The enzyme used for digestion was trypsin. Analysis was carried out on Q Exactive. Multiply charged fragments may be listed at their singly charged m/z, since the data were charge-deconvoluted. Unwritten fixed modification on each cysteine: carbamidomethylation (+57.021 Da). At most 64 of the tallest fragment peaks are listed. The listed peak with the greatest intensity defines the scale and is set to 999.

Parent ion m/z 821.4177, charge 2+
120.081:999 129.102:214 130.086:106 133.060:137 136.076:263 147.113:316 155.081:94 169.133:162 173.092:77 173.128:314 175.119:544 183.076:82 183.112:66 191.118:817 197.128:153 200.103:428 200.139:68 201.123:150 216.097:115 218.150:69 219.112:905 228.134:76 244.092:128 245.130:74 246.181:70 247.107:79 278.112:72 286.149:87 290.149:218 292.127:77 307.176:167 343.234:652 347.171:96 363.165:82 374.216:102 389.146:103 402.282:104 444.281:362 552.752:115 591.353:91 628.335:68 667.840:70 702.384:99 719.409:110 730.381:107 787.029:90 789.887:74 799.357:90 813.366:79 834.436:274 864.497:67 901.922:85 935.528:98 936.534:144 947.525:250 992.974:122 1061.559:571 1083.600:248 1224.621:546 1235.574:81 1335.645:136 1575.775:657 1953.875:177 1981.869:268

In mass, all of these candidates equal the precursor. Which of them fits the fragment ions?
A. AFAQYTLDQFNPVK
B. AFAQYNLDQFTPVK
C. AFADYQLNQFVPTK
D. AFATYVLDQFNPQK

B. In terms of matched b and y ions, the counts are 7 for A, 12 for B, 6 for C and 3 for D.

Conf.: secure, 99%
Fragment assignments: 120.081 = immonium F, 129.102 = y1-H2O, 130.086 = y1-NH3, 136.076 = immonium Y, 147.113 = y1, 169.133 = internal-PV-CO, 191.118 = a2, 197.128 = internal-PV, 200.103 = internal-AQ, 200.139 = internal-NL-CO, 216.097 = internal-DQ-CO, 219.112 = b2, 228.134 = internal-NL, 244.092 = internal-DQ, 246.181 = y2, 278.112 = internal-YN, 290.149 = b3, 292.127 = internal-QY, 343.234 = y3, 347.171 = internal-FAQ, 363.165 = internal-AQY, 444.281 = y4, 591.353 = y5, 667.840 = y11-H2O++, 702.384 = y6-NH3, 719.409 = y6, 834.436 = y7, 947.525 = y8, 1061.559 = y9, 1224.621 = y10, 1335.645 = y11-NH3